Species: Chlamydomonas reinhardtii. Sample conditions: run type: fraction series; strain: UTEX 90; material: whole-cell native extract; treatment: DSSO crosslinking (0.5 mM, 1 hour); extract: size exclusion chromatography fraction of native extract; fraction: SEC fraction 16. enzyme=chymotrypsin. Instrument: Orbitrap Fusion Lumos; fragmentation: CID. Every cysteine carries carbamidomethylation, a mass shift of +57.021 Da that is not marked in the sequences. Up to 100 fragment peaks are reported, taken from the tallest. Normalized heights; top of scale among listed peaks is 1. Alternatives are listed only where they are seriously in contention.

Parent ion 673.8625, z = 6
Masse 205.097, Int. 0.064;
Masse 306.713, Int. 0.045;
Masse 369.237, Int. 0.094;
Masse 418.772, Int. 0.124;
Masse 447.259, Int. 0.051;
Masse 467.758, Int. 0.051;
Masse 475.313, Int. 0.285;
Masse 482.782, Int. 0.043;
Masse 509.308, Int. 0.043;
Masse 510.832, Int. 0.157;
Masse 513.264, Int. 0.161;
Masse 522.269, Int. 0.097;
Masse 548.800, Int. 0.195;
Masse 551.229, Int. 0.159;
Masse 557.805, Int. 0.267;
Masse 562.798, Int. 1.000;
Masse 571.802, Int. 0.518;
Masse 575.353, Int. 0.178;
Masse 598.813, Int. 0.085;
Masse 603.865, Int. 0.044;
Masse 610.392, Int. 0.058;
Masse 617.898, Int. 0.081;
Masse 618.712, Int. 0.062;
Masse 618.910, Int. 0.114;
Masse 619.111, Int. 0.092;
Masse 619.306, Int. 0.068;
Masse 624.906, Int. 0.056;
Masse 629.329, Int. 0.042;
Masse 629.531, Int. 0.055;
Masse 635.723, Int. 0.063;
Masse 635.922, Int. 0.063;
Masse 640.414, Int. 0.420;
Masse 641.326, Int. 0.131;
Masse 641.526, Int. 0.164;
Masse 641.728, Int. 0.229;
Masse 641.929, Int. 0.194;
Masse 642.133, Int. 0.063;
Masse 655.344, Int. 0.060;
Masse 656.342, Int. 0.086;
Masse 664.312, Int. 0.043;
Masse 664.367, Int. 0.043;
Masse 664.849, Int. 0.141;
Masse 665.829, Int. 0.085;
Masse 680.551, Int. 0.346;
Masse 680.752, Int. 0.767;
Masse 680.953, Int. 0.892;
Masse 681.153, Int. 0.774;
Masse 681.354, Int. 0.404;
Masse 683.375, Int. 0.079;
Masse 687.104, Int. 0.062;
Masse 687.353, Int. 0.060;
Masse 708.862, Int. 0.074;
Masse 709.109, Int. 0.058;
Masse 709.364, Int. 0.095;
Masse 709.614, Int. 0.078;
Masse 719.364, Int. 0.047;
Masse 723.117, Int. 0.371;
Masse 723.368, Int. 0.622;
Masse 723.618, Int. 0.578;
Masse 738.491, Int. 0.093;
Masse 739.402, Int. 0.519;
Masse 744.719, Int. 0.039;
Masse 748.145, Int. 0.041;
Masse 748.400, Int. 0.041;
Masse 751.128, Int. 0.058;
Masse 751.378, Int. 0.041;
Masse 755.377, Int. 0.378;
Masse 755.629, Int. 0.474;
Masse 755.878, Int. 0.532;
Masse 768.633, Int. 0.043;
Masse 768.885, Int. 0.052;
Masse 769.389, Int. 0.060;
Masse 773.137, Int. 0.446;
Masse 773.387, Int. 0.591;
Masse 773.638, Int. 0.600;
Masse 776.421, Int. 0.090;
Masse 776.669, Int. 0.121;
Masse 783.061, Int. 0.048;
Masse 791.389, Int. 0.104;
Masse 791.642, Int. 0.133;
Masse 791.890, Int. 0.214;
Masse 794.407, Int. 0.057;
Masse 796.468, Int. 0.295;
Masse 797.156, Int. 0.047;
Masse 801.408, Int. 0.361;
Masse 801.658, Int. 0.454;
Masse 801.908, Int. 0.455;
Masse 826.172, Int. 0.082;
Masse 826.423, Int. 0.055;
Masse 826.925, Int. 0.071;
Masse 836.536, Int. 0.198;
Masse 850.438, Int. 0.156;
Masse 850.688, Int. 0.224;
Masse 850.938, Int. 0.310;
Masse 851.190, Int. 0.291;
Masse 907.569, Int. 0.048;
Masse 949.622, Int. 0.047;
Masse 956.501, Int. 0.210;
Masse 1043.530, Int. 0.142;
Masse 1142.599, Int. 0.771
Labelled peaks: 640.414 [b6], 369.237 [b7(2+) +P], 836.536 [b8 +V], 418.772 [b8(2+)], 949.622 [b9 +L], 475.313 [b9(2+)], 510.832 [b10(2+) +A], 575.353 [b11(2+) +E], 603.865 [b12(2+) +G], 796.468 [b16(2+)]
Proposed sequence: VTRGLIPVLAEGSARATDSDTTDEILAAAIEHAKRARY (60%); alternatively something else (40%)
Measured neutral mass: 4037.131 Da